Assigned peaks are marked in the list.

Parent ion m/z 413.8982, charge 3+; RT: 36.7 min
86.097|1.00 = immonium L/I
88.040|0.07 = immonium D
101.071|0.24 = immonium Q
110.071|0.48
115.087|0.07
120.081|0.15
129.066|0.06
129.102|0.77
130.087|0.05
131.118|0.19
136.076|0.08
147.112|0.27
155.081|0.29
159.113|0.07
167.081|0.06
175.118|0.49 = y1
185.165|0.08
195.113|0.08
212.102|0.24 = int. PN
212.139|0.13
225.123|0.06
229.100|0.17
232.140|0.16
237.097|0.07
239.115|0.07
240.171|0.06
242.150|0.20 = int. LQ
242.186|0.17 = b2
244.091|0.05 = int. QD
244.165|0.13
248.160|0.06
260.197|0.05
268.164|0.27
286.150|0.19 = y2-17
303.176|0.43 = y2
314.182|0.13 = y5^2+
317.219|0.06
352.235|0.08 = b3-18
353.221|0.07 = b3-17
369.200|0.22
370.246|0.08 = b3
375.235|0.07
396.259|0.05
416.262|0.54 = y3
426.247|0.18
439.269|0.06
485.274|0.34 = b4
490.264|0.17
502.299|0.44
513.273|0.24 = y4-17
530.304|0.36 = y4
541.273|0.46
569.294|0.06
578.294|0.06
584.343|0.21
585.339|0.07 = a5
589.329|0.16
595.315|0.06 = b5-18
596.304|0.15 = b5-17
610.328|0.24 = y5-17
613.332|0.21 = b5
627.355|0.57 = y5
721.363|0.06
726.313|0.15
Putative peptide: KLQDQPNIQR (high)
Error: -0.3 ppm | Cleavages seen: 8 of 9 | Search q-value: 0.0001 | Observed mass: 1238.673 Da | Order not shown by the fragments: K1-L2

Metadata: Enzyme used for proteolysis: trypsin. The instrument in this experiment was Q Exactive Plus.